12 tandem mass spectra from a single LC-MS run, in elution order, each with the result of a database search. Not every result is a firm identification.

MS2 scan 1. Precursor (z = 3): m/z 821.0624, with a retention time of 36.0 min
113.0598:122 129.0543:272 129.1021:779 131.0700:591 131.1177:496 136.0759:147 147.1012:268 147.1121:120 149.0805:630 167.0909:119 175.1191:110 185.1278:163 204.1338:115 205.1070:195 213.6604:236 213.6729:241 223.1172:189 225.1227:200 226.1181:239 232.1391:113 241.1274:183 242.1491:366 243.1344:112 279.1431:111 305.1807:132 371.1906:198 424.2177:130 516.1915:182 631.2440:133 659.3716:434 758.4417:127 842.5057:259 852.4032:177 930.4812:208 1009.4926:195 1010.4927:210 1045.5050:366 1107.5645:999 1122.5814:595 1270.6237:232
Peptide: LQETSDTSLSQPQN(deam)GDVPKETGK isolated at M+1 (90%)
Taxon: Mus musculus | Observed mass: 2460.165 Da (M+1 peak) | Order not fixed by the main ion series: L1-Q2, T4-Q11, P12-Q13, G15-D16, P18-E20
Assigned peaks:
* 147.11 = y1 +K
* 204.13 = y2 +G
* 305.18 = y3 +T
* 659.37 = y6 +PKE
* 758.44 = y7 +V
* 930.48 = y9 +GD
* 1045.51 = y10 +N(deam)
* 1270.62 = y12 +PQ
* 242.15 = b2 +LQ
* 371.19 = b3 +E
* 129.10 = y1-H2O
* 225.12 = b2-NH3

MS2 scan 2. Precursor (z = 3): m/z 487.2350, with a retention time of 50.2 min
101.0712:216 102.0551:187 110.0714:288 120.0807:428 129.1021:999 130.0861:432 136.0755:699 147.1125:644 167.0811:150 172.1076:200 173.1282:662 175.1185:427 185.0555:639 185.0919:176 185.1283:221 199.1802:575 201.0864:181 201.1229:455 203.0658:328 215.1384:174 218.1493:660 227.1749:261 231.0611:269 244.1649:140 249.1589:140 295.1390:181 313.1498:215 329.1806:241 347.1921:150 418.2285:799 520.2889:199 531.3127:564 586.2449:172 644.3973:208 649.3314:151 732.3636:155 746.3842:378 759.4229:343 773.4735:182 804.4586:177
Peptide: DDPSQSAN(deam)LLAEAK (95%)
Taxon: Staphylococcus aureus | Observed mass: 1458.683 Da | Order not fixed by the main ion series: P3-A7
Assigned peaks:
* 147.11 = y1 +K
* 218.15 = y2 +A
* 347.19 = y3 +E
* 418.23 = y4 +A
* 531.31 = y5 +L
* 644.40 = y6 +L
* 759.42 = y7 +N(deam)
* 231.06 = b2 +DD
* 129.10 = y1-H2O
* 130.09 = y1-NH3
* 201.12 = y2-NH3
* 329.18 = y3-H2O
* 203.07 = a2
* 295.14 = int. PSQ-H2O
* 313.15 = int. PSQ
* 586.24 = int. PSQSAN(deam)
* 101.07 = Imm-Q
* 102.06 = Imm-E

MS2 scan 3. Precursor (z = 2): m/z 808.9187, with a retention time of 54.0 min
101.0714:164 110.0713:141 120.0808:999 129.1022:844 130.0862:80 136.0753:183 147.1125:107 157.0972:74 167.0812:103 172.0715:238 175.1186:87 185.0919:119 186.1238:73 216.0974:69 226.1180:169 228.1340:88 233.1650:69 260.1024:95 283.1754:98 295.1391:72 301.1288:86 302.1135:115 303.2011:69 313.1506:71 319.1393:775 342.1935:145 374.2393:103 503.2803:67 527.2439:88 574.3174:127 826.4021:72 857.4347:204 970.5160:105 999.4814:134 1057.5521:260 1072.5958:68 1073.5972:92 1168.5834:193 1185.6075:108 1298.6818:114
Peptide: NGFIQSLKD(-h2o)DPSVSK (30%) / NGFIQSLKDD(-h2o)PSVSK (30%) / NGFIQSLKDDPS(-h2o)VSK (15%) / NGFIQSLKDDPSVS(-h2o)K (10%)
The doubt is over which residue is modified.
Taxon: Staphylococcus aureus | Observed mass: 1615.823 Da
Assigned peaks (top candidate):
* 147.11 = y1 +K
* 857.43 = y8
* 970.52 = y9 +L
* 1057.55 = y10 +S
* 1185.61 = y11 +Q
* 1298.68 = y12 +I
* 172.07 = b2 +NG
* 319.14 = b3 +F
* 129.10 = y1-H2O
* 130.09 = y1-NH3
* 1168.58 = y11-NH3
* 301.13 = b3-H2O
* 302.11 = b3-NH3
* 157.10 = int. PS-CO
* 167.08 = int. PS-H2O
* 185.09 = int. PS
* 216.10 = int. QS
* 226.12 = int. KD(-h2o)
* 101.07 = Imm-Q
* 120.08 = Imm-F

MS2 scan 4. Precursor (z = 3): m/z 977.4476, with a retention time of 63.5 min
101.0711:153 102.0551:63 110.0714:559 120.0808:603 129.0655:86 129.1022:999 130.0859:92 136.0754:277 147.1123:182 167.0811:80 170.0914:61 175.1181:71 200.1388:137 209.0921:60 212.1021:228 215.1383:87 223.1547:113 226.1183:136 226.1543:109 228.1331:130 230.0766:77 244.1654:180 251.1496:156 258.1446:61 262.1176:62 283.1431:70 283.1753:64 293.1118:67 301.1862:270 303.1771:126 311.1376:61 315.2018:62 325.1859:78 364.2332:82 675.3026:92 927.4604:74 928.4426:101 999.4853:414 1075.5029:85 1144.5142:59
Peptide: RLLEDGEDFSLN(deam)DALDSSNSM(ox)QTVQK isolated at M+1 (25%) / RLLEDGEDFSLNDALDSSN(deam)SM(ox)QTVQK isolated at M+1 (15%) / RLLEDGEDFSLN(deam)DALDSSNSM(ox)QTVQ(deam)K (5%)
Observed mass: 2929.321 Da (M+1 peak)
Assigned peaks (top candidate):
* 147.11 = y1 +K
* 928.44 = b8
* 1075.50 = b9 +F
* 129.10 = y1-H2O
* 130.09 = y1-NH3
* 258.14 = y2-NH3
* 1144.51 = b10-H2O
* 101.07 = Imm-Q
* 102.06 = Imm-E
* 120.08 = Imm-F

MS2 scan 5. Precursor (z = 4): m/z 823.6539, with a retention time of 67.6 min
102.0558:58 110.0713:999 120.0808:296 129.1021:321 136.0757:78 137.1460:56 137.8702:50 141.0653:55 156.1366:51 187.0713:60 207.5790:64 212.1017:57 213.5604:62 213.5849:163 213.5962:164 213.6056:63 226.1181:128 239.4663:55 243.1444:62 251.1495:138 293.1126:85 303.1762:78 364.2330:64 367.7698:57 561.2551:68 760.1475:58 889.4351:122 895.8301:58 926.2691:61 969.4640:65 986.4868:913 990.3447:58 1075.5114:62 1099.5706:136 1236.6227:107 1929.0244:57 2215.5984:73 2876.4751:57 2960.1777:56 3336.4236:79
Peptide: ADNKFNKEQQ(deam)N(deam)AFYEILHLPNLTEEQR (25%) / ADN(deam)KFNKEQQNAFYEILHLPNLTEEQR isolated at M+1 (15%) / ADNKFN(deam)KEQQNAFYEILHLPNLTEEQR isolated at M+1 (10%) / ADN(deam)KFNKEQQN(deam)AFYEILHLPNLTEEQR (5%)
Observed mass: 3290.586 Da
Assigned peaks (top candidate):
* 303.18 = y2 +QR
* 561.26 = y4 +EE
* 889.44 = y7 +NLT
* 986.49 = y8 +P
* 1099.57 = y9 +L
* 1236.62 = y10 +H
* 187.07 = b2 +AD
* 1075.51 = b9
* 969.46 = y8-NH3
* 212.10 = int. PN
* 243.14 = int. NK
* 251.15 = int. LH
* 293.11 = int. YE
* 364.23 = int. ILH
* 102.06 = Imm-E
* 110.07 = Imm-H
* 120.08 = Imm-F
* 136.08 = Imm-Y

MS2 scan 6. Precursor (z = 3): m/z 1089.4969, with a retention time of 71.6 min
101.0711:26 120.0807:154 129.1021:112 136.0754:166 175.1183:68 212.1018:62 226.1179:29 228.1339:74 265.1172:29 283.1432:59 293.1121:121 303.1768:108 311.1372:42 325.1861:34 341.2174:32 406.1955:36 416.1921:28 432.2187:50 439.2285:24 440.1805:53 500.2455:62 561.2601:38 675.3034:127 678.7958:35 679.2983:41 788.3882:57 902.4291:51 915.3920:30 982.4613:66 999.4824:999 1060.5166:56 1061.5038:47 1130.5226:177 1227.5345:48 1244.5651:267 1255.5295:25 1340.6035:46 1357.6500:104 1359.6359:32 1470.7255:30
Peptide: ADNNFNKEQQN(-nh3)AFYEILNMPNLNEEQR (35%) / ADNNFNKEQQ(-nh3)NAFYEILNMPNLNEEQR (10%) / ADNNFNKEQ(-nh3)QNAFYEILNMPNLNEEQR (10%)
The doubt is over which residue is modified.
Observed mass: 3265.469 Da
Assigned peaks (top candidate):
* 175.12 = y1 +R
* 303.18 = y2 +Q
* 432.22 = y3 +E
* 561.26 = y4 +E
* 675.30 = y5 +N
* 788.39 = y6 +L
* 902.43 = y7 +N
* 999.48 = y8 +P
* 500.25 = y8²⁺
* 1130.52 = y9 +M
* 1244.57 = y10 +N
* 1357.65 = y11 +L
* 1470.73 = y12 +I
* 982.46 = y8-NH3
* 1227.53 = y10-NH3
* 915.39 = b8-H2O
* 212.10 = int. PN
* 228.13 = int. LN
* 265.12 = int. YE-CO
* 283.14 = int. FY-CO
* 293.11 = int. YE
* 311.14 = int. FY
* 325.19 = int. PNL
* 341.22 = int. ILN
* 406.20 = int. YEI
* 439.23 = int. PNLN
* 440.18 = int. FYE
* 101.07 = Imm-Q
* 120.08 = Imm-F
* 136.08 = Imm-Y

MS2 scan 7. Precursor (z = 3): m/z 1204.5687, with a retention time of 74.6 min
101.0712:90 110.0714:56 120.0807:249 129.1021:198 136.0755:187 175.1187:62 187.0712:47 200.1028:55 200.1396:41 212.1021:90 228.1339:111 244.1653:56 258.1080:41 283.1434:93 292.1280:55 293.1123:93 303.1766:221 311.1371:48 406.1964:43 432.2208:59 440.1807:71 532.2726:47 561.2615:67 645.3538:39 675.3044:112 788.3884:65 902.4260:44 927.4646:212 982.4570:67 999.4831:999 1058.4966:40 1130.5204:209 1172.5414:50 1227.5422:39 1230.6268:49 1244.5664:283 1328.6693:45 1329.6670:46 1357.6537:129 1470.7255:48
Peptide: ADAQQNK(fo)FNKDQQSAFYEILNMPNLNEEQR (20%) / ADAQQNKFNK(fo)DQQSAFYEILNMPNLNEEQR (20%)
The doubt is over which residue is modified.
Observed mass: 3610.684 Da
Assigned peaks (top candidate):
* 175.12 = y1 +R
* 303.18 = y2 +Q
* 432.22 = y3 +E
* 561.26 = y4 +E
* 675.30 = y5 +N
* 788.39 = y6 +L
* 902.43 = y7 +N
* 999.48 = y8 +P
* 1130.52 = y9 +M
* 1244.57 = y10 +N
* 1357.65 = y11 +L
* 1470.73 = y12 +I
* 187.07 = b2 +AD
* 258.11 = b3 +A
* 982.46 = y8-NH3
* 1227.54 = y10-NH3
* 200.10 = int. AQ
* 200.14 = int. LN-CO
* 212.10 = int. PN
* 228.13 = int. LN
* 283.14 = int. FY-CO
* 293.11 = int. YE
* 311.14 = int. FY
* 406.20 = int. YEI
* 440.18 = int. FYE
* 101.07 = Imm-Q
* 120.08 = Imm-F
* 136.08 = Imm-Y

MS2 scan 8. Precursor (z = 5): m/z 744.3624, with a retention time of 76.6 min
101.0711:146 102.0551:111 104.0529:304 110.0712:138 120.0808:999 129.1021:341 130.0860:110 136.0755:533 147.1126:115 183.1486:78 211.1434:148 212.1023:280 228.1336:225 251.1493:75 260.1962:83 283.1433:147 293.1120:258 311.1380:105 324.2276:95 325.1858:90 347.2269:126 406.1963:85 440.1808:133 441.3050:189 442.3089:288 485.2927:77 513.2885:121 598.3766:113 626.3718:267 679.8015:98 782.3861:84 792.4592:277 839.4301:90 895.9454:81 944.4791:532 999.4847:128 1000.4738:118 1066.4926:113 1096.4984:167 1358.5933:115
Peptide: FNKDQQSAFYEILNMPNLNEEQRN(deam)GFIQSLK isolated at M+1 (45%) / FNKDQQSAFYEILN(deam)MPNLNEEQRN(deam)GFIQSLK (40%)
The 1 Da shift has two readings: isotope or deamidation.
Taxon: Staphylococcus aureus | Observed mass: 3716.776 Da (M+1 peak)
Assigned peaks (top candidate):
* 147.11 = y1 +K
* 260.20 = y2 +L
* 347.23 = y3 +S
* 792.46 = y7
* 782.39 = y13²⁺
* 895.95 = y15²⁺ +NL
* 944.48 = y16²⁺ +P
* 1066.49 = b9
* 1358.59 = b11 +YE
* 679.80 = b11²⁺
* 129.10 = y1-H2O
* 130.09 = y1-NH3
* 212.10 = int. PN
* 228.13 = int. LN
* 283.14 = int. FY-CO
* 293.11 = int. YE
* 311.14 = int. FY
* 325.19 = int. PNL
* 406.20 = int. YEI
* 440.18 = int. FYE
* 101.07 = Imm-Q
* 102.06 = Imm-E
* 104.05 = Imm-M
* 120.08 = Imm-F
* 136.08 = Imm-Y

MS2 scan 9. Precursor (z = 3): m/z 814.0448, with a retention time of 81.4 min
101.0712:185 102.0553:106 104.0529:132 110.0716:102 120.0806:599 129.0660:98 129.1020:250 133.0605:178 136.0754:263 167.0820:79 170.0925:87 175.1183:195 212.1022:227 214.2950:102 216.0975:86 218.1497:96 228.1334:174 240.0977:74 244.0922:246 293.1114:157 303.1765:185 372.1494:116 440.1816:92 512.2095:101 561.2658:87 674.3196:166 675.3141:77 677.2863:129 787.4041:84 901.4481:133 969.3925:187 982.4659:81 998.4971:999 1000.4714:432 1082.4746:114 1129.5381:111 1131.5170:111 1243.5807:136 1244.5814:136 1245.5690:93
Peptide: DQQSAFYEILNMPN(deam)LNEEQR (85%) / DQQSAFYEILNMPNLN(deam)EEQR (5%)
The doubt is over which residue is modified.
Taxon: Staphylococcus aureus | Observed mass: 2439.113 Da | Order not fixed by the main ion series: D1-Q2, S4-F6, Y7-E8, L10-N11, P13-L15
Assigned peaks (top candidate):
* 175.12 = y1 +R
* 303.18 = y2 +Q
* 561.27 = y4 +EE
* 675.31 = y5 +N
* 1000.47 = y8 +PN(deam)L
* 1131.52 = y9 +M
* 244.09 = b2 +DQ
* 372.15 = b3 +Q
* 677.29 = b6 +SAF
* 969.39 = b8 +YE
* 1082.47 = b9 +I
* 982.47 = y8-H2O
* 512.21 = b5-H2O
* 216.10 = a2
* 228.13 = int. LN
* 293.11 = int. YE
* 440.18 = int. FYE
* 101.07 = Imm-Q
* 102.06 = Imm-E
* 104.05 = Imm-M
* 120.08 = Imm-F
* 136.08 = Imm-Y

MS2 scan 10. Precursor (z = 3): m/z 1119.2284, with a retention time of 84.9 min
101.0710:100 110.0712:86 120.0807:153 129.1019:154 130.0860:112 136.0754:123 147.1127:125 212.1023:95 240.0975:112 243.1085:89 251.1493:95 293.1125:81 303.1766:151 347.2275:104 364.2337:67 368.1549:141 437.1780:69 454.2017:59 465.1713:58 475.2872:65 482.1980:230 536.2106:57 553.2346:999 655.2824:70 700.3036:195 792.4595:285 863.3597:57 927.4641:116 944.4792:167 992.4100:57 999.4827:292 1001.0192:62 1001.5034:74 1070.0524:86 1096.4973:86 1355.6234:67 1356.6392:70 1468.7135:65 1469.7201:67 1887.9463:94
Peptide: EQQNAFYEILHLPN(-nh3)LNEEQRNGFIQSLK (10%) / EQQNAFYEILHLPNLN(-nh3)EEQRNGFIQSLK (10%) / EQQNAFYEILHLPNLNEEQRN(-nh3)GFIQSLK (10%)
The doubt is over which residue is modified.
Observed mass: 3354.663 Da
Assigned peaks (top candidate):
* 147.11 = y1 +K
* 347.23 = y3 +SL
* 475.29 = y4 +Q
* 792.46 = y7 +GFI
* 129.10 = y1-H2O
* 130.09 = y1-NH3
* 240.10 = b2-H2O
* 368.15 = b3-H2O
* 482.20 = b4-H2O
* 553.23 = b5-H2O
* 700.30 = b6-H2O
* 863.36 = b7-H2O
* 992.41 = b8-H2O
* 1355.62 = b11-H2O
* 1356.64 = b11-NH3
* 1468.71 = b12-H2O
* 1469.72 = b12-NH3
* 243.11 = int. QN
* 251.15 = int. LH
* 293.11 = int. YE
* 364.23 = int. ILH
* 101.07 = Imm-Q
* 110.07 = Imm-H
* 120.08 = Imm-F
* 136.08 = Imm-Y

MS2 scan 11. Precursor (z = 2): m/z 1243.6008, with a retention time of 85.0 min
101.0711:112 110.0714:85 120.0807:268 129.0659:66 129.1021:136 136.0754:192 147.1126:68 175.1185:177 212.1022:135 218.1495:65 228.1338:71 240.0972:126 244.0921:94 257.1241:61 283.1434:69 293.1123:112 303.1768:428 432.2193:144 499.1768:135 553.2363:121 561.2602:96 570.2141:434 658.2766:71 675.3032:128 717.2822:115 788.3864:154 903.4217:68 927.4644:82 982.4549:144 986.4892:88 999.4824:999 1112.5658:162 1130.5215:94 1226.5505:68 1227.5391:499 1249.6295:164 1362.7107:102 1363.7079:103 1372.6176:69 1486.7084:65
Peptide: EQQNAFYEILHLPNLNEEQR isolated at M+1 (85%)
Taxon: Staphylococcus aureus | Observed mass: 2485.187 Da (M+1 peak) | Order not fixed by the main ion series: E1-I9, P13-N14
Assigned peaks:
* 175.12 = y1 +R
* 303.18 = y2 +Q
* 432.22 = y3 +E
* 561.26 = y4 +E
* 675.30 = y5 +N
* 788.39 = y6 +L
* 999.48 = y8 +PN
* 1112.57 = y9 +L
* 1249.63 = y10 +H
* 1362.71 = y11 +L
* 658.28 = y5-NH3
* 982.45 = y8-NH3
* 240.10 = b2-H2O
* 553.24 = b5-H2O
* 212.10 = int. PN
* 228.13 = int. NL
* 244.09 = int. NE
* 257.12 = int. QQ
* 293.11 = int. YE
* 101.07 = Imm-Q
* 110.07 = Imm-H
* 120.08 = Imm-F
* 136.08 = Imm-Y
* 1363.71 = y11 M+1

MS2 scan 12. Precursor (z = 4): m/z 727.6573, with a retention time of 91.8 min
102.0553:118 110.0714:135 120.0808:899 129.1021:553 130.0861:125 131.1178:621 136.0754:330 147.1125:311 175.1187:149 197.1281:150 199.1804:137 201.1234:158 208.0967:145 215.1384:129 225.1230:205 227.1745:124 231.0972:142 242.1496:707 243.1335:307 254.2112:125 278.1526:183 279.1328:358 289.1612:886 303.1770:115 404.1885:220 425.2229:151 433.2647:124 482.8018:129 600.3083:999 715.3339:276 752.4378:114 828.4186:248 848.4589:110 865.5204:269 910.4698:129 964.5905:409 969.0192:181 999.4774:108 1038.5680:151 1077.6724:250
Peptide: GVLRPGTALVLLEAQAATGFIIDPVN(deam)NR isolated at M+1 (85%)
Taxon: Mus musculus | Observed mass: 2906.600 Da (M+1 peak) | Order not fixed by the main ion series: G1-A8, L12-I21, P24-V25
Assigned peaks:
* 175.12 = y1 +R
* 289.16 = y2 +N
* 404.19 = y3 +N(deam)
* 600.31 = y5 +PV
* 715.33 = y6 +D
* 828.42 = y7 +I
* 752.44 = b8
* 865.52 = b9 +L
* 433.26 = b9²⁺
* 964.59 = b10 +V
* 482.80 = b10²⁺
* 1077.67 = b11 +L
* 129.10 = a2
* 197.13 = int. PV
* 199.18 = int. LL-CO
* 215.14 = int. LE-CO
* 225.12 = int. LE-H2O
* 227.17 = int. LL
* 243.13 = int. LE
* 102.06 = Imm-E
* 120.08 = Imm-F

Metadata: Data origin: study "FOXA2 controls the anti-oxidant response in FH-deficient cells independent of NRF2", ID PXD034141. Taxonomy: Mus musculus. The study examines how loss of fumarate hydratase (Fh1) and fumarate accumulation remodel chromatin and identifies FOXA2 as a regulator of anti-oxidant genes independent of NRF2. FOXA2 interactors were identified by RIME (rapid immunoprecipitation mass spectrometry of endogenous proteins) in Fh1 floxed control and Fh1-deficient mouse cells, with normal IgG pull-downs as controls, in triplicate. Conditions of this sample: strain: Fh1fl/fl cell line; material: cells; genotype: wild type (Fh1 floxed); time: 48 hours culture; extract: RIME immunoprecipitation, on-bead tryptic digest. Peptides were generated by digestion with trypsin. Fragment spectra were generated by HCD and measured on Q Exactive HF.